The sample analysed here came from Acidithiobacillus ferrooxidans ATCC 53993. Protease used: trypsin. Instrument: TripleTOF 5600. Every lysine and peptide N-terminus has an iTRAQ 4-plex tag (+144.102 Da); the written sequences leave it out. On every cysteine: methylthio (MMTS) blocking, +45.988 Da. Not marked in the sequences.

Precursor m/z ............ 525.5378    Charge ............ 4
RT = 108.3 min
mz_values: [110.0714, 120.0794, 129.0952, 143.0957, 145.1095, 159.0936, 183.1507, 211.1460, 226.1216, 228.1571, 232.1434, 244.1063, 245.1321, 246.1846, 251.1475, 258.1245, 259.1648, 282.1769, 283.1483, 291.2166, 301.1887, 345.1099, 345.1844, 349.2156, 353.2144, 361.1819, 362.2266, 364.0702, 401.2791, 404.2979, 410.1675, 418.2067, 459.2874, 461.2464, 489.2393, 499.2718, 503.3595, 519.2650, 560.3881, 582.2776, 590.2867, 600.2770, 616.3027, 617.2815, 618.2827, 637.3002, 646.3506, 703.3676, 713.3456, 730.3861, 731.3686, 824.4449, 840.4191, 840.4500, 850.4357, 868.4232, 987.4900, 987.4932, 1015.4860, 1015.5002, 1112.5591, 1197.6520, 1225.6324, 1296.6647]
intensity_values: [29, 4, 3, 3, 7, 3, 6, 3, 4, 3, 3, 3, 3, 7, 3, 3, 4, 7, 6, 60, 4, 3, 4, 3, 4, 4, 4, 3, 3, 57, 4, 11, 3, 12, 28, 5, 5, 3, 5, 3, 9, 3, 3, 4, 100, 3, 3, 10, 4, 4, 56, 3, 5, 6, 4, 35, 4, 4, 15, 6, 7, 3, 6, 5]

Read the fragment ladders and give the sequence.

For precursor m/z 525.5378 and charge 4+: neutral mass 2098.122 Da.

y series, read from the C-terminus, beginning at water plus a proton (19.018):
y1 291.2166: +272.1988 = K(+144.10)
y2 404.2979: +113.0813 = L/I
y3 503.3595: +99.0616 = V
y4 560.3881: +57.0286 = G
Gap between the last y ion and the whole peptide (MH+): 1538.74 = residues not identified by this step

Reading the b ions from the N-terminus, with a proton (1.007) as the start:
b1 232.1434: +231.1361 = S with the terminal +144.10
b2 361.1819: +129.0385 = E
b3 418.2067: +57.0248 = G
b4 489.2393: +71.0326 = A
b5 618.2827: +129.0434 = E
b6 731.3686: +113.0859 = L/I
b7 868.4232: +137.0546 = H
b8 1015.5002: +147.0770 = F
b9 1112.5591: +97.0589 = P
b10 1225.6324: +113.0733 = L/I
b11 1296.6647: +71.0323 = A

Joining the ladders at b 1296.6647 and y 560.3881: 243.08 = a gap, perhaps D + Q, or E + N, or G + W

From these steps alone: SEGAELHFPLA[gap 243.08]GVLK. L is written for L/I.

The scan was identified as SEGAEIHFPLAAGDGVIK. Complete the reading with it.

The gap of 243.08 is AGD, calculated 243.086.
Peptide mass: 2098.130 Da (calculated).

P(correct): 0.99
Fragment ions:
y1 291.2166
y2 404.2979
y3 503.3595
y4 560.3881
b1 232.1434
b2 361.1819
b3 418.2067
b4 489.2393
b5 618.2827
b6 731.3686
b7 868.4232
b8 1015.5002
b9 1112.5591
b10 1225.6324
b11 1296.6647
b5-H2O 600.2770
b6-H2O 713.3456
a4 461.2464
a5 590.2867
internal PL-CO 183.1507
internal PL 211.1460
internal IH 251.1475
imm H 110.0714
imm F 120.0794
tag ion 145.1095